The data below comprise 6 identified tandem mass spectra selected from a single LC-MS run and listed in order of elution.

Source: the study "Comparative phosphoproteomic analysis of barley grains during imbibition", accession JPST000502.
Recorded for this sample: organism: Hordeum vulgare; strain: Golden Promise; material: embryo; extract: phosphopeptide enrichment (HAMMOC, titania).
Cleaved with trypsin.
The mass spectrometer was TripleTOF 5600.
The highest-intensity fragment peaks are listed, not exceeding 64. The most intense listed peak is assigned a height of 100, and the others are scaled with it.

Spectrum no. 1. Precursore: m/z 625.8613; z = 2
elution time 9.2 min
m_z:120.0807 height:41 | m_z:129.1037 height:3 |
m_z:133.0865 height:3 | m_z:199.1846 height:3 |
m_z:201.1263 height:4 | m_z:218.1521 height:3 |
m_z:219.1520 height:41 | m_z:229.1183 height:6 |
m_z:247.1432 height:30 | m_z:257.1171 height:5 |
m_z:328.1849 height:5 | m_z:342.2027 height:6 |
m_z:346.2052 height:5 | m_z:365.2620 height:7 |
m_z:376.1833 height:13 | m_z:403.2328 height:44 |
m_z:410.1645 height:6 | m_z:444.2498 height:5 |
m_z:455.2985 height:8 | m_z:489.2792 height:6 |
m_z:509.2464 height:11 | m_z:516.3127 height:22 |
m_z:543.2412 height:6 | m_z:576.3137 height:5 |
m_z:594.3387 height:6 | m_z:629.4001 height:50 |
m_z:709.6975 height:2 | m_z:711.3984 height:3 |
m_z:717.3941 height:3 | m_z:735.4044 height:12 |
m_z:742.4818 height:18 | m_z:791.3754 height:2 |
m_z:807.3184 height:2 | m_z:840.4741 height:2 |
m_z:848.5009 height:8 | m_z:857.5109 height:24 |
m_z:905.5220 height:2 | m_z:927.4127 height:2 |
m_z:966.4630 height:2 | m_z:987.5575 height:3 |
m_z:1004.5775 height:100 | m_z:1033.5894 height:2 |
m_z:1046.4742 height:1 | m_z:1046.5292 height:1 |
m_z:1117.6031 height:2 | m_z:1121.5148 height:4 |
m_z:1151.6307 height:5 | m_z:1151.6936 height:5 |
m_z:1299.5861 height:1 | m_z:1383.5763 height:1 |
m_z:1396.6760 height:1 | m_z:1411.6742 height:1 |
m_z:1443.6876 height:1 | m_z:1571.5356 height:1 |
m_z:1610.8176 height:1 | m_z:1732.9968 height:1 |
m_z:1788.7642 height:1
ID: VFFDILIGQAK
How sure: 0.99
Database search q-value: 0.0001
Order taken from the database: A10-K11
Peak assignments: immonium F (120.0807), y_1-H2O (129.1037), y_2-NH3 (201.1263), y_2 (218.1521), a_2 (219.1520), internal DI (229.1183), b_2 (247.1432), internal DIL (342.2027), y_3 (346.2052), y_4 (403.2328), b_4 (509.2464), y_5 (516.3127), y_6 (629.4001), b_6-H2O (717.3941), b_6 (735.4044), y_7 (742.4818), y_8-NH3 (840.4741), b_7 (848.5009), y_8 (857.5109), b_8 (905.5220), y_9-NH3 (987.5575), y_9 (1004.5775), b_9 (1033.5894), y_10 (1151.6307)

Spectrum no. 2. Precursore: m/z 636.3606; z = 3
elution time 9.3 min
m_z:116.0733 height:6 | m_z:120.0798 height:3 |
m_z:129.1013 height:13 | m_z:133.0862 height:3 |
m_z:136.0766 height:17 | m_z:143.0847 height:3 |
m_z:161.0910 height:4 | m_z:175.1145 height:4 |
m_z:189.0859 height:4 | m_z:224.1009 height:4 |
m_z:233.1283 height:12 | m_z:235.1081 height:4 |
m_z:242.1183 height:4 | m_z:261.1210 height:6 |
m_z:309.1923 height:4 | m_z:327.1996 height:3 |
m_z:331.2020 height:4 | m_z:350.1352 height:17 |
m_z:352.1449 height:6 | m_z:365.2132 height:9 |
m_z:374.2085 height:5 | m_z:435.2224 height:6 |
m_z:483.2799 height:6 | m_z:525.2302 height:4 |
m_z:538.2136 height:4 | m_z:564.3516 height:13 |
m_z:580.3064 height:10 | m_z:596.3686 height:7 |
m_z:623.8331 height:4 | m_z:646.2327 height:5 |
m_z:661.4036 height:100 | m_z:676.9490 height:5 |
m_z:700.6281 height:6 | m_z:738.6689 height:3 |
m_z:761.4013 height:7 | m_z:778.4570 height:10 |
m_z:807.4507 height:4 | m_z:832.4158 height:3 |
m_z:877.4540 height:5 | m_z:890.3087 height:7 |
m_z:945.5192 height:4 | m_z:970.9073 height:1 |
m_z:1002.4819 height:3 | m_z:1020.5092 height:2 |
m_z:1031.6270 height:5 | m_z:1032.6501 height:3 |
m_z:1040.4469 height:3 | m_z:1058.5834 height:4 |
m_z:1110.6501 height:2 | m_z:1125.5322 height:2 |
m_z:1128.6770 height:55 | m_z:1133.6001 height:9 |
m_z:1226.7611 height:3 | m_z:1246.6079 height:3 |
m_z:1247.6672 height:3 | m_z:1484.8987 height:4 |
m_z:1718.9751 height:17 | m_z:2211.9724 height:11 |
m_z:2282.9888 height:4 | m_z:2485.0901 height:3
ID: STYADIKPGSIIPYLLR
How sure: 0.99
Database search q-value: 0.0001
Order taken from the database: S1-T2, I6-K7, G9-S10, Y14-R17
Peak assignments: immonium Y (136.0766), a_2 (161.0910), b_2 (189.0859), internal PY-CO (233.1283), internal YA (235.1081), internal PY (261.1210), y_5++ (331.2020), internal YAD (350.1352), b_3 (352.1449), internal IPY (374.2085), b_5 (538.2136), y_4 (564.3516), b_12++ (623.8331), y_5 (661.4036), y_14++ (778.4570), b_10-H2O (1002.4819), b_10 (1020.5092), y_9 (1031.6270), y_10-H2O (1110.6501), y_10 (1128.6770), b_11 (1133.6001), y_13 (1484.8987), y_15 (1718.9751)

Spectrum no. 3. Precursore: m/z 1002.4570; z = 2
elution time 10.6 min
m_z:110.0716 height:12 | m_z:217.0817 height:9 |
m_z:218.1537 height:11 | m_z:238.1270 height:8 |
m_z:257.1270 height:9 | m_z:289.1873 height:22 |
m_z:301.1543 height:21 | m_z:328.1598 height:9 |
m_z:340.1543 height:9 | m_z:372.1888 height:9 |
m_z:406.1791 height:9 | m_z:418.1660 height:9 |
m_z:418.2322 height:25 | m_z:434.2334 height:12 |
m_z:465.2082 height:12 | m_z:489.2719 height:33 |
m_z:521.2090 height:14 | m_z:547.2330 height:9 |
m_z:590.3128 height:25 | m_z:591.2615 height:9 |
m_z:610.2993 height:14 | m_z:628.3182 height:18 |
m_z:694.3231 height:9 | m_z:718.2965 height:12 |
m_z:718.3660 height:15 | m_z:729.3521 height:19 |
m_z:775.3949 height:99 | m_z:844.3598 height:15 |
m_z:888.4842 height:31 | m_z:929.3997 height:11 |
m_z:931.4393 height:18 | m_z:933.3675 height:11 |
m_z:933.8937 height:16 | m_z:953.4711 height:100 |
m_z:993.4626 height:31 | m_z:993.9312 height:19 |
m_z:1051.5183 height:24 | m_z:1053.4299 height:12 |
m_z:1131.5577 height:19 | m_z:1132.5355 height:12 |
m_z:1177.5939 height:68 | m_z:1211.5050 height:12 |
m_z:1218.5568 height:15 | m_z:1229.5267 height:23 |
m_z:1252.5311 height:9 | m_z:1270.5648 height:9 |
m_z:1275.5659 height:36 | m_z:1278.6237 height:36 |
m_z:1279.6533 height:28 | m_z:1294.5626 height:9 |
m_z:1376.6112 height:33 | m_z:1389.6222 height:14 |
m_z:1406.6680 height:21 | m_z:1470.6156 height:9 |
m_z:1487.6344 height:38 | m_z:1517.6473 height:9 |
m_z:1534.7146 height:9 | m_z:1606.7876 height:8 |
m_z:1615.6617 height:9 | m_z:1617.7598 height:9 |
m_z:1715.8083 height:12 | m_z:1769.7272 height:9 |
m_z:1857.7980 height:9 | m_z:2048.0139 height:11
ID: AAGTAQQTGS(+79.97)YIGQTAEAAK
How sure: 0.99
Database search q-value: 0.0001
Order taken from the database: A1-T4, S10-Y11
Peak assignments: y_2 (218.1537), internal QQ (257.1270), y_3 (289.1873), b_4 (301.1543), internal AQQ (328.1598), b_5 (372.1888), y_4 (418.2322), y_5 (489.2719), y_6 (590.3128), b_7-H2O (610.2993), y_7 (718.3660), b_8 (729.3521), y_8 (775.3949), y_9 (888.4842), precursor-H3PO4++ (953.4711), precursor-H2O++ (993.4626), precursor-NH3++ (993.9312), b_12-H3PO4 (1131.5577), y_12-H3PO4 (1177.5939), b_12-H2O (1211.5050), y_11 (1218.5568), b_12 (1229.5267), y_12 (1275.5659), y_13-H3PO4 (1278.6237), y_13 (1376.6112), y_14-H3PO4 (1406.6680), y_14-NH3 (1487.6344), b_17-H3PO4 (1617.7598), b_18-NH3 (1769.7272), b_19 (1857.7980)

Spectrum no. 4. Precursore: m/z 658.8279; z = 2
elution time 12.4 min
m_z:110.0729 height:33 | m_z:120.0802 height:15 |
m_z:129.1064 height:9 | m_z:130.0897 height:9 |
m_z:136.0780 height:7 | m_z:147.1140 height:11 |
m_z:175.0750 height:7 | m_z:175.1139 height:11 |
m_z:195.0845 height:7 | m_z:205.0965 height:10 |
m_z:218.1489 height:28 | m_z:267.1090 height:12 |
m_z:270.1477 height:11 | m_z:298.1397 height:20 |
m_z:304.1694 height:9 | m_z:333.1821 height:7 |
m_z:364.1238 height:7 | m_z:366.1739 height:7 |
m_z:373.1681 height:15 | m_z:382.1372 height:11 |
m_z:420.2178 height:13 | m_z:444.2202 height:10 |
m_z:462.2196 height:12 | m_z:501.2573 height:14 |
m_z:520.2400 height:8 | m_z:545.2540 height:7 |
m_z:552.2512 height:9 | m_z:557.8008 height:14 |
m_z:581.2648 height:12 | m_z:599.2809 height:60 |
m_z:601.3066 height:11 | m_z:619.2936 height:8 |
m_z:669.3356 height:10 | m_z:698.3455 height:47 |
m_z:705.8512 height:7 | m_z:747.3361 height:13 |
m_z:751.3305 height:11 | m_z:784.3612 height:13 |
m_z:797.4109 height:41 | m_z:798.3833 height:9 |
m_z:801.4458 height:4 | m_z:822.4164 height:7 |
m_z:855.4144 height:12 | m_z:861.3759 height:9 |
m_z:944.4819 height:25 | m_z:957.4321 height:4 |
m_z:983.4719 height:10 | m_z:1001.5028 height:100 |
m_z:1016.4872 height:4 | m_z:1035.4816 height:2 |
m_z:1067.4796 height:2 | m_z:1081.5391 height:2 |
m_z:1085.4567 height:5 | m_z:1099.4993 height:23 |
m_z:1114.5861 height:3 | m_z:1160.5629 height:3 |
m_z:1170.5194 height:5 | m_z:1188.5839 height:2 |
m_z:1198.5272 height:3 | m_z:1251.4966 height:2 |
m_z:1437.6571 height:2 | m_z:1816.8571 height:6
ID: DSIGFVVHEDAK
How sure: 0.99
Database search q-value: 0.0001
Order taken from the database: none
Peak assignments: immonium H (110.0729), immonium F (120.0802), y_1 (147.1140), internal GF (205.0965), y_2 (218.1489), internal HE (267.1090), b_3-H2O (298.1397), y_3 (333.1821), internal HED-H2O (364.1238), internal VHE (366.1739), b_4 (373.1681), internal HED (382.1372), y_4 (462.2196), y_9++ (501.2573), b_5 (520.2400), y_10++ (557.8008), y_5-H2O (581.2648), y_5 (599.2809), y_11++ (601.3066), y_6 (698.3455), y_7 (797.4109), y_8 (944.4819), y_9 (1001.5028), b_10 (1099.4993), y_10 (1114.5861), b_11 (1170.5194)

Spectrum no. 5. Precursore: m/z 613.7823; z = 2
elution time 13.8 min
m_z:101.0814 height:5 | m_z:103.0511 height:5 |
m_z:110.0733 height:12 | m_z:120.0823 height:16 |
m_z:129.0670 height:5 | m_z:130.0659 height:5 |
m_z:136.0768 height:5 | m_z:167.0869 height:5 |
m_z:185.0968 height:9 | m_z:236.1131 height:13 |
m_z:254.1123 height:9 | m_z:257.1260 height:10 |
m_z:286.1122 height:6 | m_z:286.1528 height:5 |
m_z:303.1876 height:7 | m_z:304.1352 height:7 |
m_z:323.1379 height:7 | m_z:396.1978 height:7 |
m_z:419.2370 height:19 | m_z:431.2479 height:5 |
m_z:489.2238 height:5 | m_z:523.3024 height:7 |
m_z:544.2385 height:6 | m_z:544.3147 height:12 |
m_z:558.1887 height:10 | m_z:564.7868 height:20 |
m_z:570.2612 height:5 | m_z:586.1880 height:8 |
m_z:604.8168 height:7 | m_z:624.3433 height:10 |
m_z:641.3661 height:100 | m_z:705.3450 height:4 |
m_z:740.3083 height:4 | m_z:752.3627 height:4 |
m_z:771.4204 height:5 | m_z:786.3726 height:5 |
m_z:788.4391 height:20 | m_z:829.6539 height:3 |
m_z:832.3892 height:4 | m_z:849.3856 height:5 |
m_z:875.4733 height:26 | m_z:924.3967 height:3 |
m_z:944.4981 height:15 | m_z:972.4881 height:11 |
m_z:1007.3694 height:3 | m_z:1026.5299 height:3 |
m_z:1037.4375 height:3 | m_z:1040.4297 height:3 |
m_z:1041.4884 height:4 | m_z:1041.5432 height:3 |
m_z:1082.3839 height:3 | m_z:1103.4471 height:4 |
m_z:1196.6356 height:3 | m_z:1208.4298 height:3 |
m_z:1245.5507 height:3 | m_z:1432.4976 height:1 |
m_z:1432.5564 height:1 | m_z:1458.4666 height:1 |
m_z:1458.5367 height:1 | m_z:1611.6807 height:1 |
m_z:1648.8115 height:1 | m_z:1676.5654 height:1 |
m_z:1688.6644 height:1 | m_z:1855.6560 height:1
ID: SPS(+79.97)SFPLQQR
How sure: 0.85
Runners-up: S(+79.97)PSSFPLQQR, probability 0.10
Order taken from the database: P2-S3, L7-Q8, Q9-R10
Peak assignments under the best match: immonium F (120.0823), b_3-H3PO4 (254.1123), y_2-NH3 (286.1528), y_4 (544.3147), precursor-H3PO4++ (564.7868), y_9++ (570.2612), b_5 (586.1880), y_5-NH3 (624.3433), y_5 (641.3661), y_6-NH3 (771.4204), y_6 (788.4391), y_7 (875.4733), b_8 (924.3967), y_8-H3PO4 (944.4981), y_9-H3PO4 (1041.5432)

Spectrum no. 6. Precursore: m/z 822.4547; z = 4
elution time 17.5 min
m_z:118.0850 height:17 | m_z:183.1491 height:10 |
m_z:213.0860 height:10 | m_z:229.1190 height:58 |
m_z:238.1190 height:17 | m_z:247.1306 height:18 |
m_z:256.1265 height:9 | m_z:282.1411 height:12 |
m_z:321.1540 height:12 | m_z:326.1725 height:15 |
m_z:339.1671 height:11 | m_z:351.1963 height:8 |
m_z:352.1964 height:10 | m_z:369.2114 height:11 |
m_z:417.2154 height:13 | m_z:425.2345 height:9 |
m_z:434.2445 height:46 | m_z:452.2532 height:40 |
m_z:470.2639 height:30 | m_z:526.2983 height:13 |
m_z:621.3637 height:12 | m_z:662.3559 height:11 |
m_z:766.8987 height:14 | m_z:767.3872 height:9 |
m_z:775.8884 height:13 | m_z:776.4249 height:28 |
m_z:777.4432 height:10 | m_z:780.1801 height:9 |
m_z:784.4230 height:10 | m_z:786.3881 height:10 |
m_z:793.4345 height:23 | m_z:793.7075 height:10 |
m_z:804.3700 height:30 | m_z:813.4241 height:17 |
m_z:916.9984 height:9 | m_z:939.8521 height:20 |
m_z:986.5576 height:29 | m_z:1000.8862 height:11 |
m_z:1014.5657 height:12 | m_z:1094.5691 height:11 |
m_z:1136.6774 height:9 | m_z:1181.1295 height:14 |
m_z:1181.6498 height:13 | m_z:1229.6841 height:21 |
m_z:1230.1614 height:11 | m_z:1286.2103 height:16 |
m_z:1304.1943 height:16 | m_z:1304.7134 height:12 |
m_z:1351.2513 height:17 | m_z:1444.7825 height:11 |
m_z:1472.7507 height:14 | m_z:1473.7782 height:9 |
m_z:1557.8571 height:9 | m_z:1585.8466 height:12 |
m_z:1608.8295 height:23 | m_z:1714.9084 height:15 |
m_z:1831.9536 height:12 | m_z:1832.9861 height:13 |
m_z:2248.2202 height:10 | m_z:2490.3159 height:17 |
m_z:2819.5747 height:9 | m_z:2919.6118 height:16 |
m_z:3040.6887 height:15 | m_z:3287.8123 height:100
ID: LGPTTPLPDLVTIHPPKEEDELRPPALIEV
How sure: 0.90
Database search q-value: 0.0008
Order taken from the database: L1-T4, P6-L7, D9-H14, P15-D20, E21-I28
Peak assignments: y_1 (118.0850), y_2-H2O (229.1190), internal GPT-H2O (238.1190), y_2 (247.1306), internal GPT (256.1265), internal LPD (326.1725), b_4-H2O (351.1963), internal TIH (352.1964), b_4 (369.2114), b_5-H2O (452.2532), b_5 (470.2639), internal PPALIE (621.3637), b_8 (777.4432), y_25+++ (939.8521), y_10 (1136.6774), y_23++ (1304.1943), y_16 (1831.9536), b_28 (3040.6887)